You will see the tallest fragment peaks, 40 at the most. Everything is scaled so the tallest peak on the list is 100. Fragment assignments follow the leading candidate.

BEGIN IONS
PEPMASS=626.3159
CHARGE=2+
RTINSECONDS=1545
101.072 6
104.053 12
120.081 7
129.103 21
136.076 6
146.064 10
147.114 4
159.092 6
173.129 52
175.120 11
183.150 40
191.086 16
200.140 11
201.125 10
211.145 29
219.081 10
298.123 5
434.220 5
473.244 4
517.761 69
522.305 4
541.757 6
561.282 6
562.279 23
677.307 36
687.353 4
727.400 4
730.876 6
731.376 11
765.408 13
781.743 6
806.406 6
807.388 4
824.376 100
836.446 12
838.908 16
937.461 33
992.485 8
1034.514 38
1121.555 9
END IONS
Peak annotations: y(6) (765.408), y(7) (836.446), y(1) (175.120), imm(F) (120.081), imm(Q) (101.072), imm(W) (159.092), y(4) (522.305)
Peptide call: ESAQAGWTFVR
Match probability: 0.90
Also possible: none in contention
PTMs: none; Bond coverage: 4 of 10; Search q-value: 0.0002; Residues the ladder does not order: E1-Q4, G6-W7, T8-V10

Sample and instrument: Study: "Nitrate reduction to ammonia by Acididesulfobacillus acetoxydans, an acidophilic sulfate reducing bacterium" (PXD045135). The sample analysed here came from Acididesulfobacillus acetoxydans. Sample details: strain: DSM 29876; material: cells; medium: anoxic basal medium with glycerol and yeast extract; time: mid-exponential phase; treatment: sulfate as electron acceptor (20 mM sulfate). Proteins were subjected to digestion with trypsin. Fragmentation was carried out by HCD, with Orbitrap Exploris 480 as the instrument.